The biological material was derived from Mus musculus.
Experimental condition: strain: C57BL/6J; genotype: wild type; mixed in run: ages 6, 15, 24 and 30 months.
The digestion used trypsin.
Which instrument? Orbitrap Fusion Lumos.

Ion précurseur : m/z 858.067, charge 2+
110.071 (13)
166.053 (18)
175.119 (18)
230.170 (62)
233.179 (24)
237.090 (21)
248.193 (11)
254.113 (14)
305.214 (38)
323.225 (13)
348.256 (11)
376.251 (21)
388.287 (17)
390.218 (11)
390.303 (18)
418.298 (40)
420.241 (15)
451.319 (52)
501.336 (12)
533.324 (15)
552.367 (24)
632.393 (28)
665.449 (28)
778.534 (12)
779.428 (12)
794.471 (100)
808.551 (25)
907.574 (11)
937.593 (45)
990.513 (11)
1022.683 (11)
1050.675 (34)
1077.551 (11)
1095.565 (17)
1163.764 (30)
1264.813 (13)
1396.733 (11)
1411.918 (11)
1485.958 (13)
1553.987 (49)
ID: [+304.2071]-AK[+304.2071]EILTK[+304.2071], 65%; or [+304.2071]-AK[+304.2071]ELLTK[+304.2071], 35%
These differ only by I and L, which have the same mass.
What each peak is for the first candidate: y1 451.32, y2 552.37, y3 665.45, y4 778.53, y5 907.57, b1 376.25, b2 808.55, b3 937.59, b4 1050.68, b5 1163.76, b6 1264.81, a1 348.26, a4 1022.68, whole tag 305.21